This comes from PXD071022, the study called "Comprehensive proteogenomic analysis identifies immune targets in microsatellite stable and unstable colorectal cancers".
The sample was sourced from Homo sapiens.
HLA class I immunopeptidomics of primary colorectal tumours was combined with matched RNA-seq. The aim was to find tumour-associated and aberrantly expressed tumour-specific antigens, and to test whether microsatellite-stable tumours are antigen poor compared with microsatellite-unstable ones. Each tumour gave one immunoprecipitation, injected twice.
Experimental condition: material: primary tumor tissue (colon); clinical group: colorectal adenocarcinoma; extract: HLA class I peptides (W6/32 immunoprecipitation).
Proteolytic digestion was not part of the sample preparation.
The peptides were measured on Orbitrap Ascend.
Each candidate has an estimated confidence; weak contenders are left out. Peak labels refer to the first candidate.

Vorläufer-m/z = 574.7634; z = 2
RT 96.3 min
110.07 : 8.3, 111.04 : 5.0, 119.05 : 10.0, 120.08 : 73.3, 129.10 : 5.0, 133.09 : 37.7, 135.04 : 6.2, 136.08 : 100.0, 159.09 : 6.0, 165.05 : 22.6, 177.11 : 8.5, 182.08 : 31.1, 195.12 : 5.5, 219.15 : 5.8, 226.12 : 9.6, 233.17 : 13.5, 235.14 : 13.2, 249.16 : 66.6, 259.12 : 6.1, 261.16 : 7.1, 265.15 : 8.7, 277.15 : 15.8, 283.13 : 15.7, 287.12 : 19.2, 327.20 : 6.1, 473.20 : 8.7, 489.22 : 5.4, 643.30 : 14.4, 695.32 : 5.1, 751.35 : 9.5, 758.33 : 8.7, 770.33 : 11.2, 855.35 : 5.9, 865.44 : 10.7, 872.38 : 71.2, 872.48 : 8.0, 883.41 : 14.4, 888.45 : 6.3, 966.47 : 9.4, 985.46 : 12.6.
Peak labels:
110.07 → imm. H
136.08 → imm. Y
159.09 → imm. W
249.16 → a2
277.15 → b2
287.12 → y2
473.20 → y3
643.30 → y5
758.33 → y6
855.35 → y7-NH3
872.38 → y7
985.46 → y8
Plausible peptides:
1) YLNDGLWHM [very strong, 99%]
Formula: C53H73N13O14S
Share of listed intensity explained: 48%
Bond coverage: 6 of 8
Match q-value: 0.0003